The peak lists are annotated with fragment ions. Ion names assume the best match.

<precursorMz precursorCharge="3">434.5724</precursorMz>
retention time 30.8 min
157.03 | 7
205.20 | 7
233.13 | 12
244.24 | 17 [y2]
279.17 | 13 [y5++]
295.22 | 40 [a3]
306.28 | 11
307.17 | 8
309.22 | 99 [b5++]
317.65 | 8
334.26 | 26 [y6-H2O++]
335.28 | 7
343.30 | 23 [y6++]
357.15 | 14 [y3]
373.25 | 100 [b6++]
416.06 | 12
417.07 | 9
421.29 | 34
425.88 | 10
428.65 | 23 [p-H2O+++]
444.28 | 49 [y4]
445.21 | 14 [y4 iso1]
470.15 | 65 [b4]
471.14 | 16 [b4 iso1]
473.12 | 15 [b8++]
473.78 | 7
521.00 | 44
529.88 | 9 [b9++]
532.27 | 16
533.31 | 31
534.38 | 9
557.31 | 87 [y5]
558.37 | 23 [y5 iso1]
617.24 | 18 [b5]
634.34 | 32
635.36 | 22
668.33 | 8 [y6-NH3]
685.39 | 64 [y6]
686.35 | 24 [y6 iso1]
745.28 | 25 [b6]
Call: HGQFFQLSLPK
Certainty: 99%
Other candidates: none in contention
Formula: C62H92N16O15
Calculated monoisotopic mass: 1300.6928 Da
Precursor mass error: +2.0 ppm
Intensity explained: 73%
Bond coverage: 6 of 10
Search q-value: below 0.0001

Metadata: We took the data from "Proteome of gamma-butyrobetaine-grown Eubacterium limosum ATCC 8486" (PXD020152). Organism of origin: Eubacterium limosum. Conditions of this sample: strain: ATCC 8486; genome: CP019962.1; material: cells; treatment: gamma-butyrobetaine as growth substrate; dose: 50 mM; medium: defined anaerobic low salt medium. Protein cleavage by trypsin. What were the spectra measured on? Orbitrap Fusion. The fragment scans are low resolution (about ±0.5 m/z).